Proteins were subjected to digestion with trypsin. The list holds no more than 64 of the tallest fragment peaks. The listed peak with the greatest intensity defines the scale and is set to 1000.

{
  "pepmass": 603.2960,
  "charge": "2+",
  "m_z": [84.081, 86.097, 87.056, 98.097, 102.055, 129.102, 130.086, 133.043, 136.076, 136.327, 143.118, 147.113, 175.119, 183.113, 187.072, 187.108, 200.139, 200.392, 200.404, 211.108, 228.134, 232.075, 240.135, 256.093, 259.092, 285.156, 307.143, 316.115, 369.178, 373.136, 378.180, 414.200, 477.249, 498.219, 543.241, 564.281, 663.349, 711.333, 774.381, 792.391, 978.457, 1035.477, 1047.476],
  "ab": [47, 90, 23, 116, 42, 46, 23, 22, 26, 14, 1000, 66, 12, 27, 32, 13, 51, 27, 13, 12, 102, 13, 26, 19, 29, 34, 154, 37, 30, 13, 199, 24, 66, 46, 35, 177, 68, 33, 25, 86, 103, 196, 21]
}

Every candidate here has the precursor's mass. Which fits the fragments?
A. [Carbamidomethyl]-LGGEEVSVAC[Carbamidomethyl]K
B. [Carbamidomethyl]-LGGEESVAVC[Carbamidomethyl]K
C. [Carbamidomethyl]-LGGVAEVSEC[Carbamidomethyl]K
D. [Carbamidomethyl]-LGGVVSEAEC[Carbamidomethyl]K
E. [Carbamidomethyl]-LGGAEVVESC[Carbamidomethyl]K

Pick A, [Carbamidomethyl]-LGGEEVSVAC[Carbamidomethyl]K. Matches among the b and y ions: 13 for A, 11 for B, 6 for C, 6 for D and 6 for E.

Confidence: 0.85
Assigned peaks: K-NH3 immonium (84.081); L/I immonium (86.097); E immonium (102.055); y1-H2O (129.102); y1-NH3 (130.086); C(cam) immonium (133.043); a1 (143.118); y1 (147.113); GE internal (187.072); VS internal (187.108); a2 (200.139); b2 (228.134); AC[Carbamidomethyl] internal (232.075); EE internal (259.092); b3 (285.156); y2 (307.143); GEE internal (316.115); GGEE internal (373.136); y3 (378.180); b4 (414.200); y4 (477.249); b5 (543.241); y5 (564.281); y6 (663.349); b7-H2O (711.333); y7-H2O (774.381); y7 (792.391); y9 (978.457); y10 (1035.477)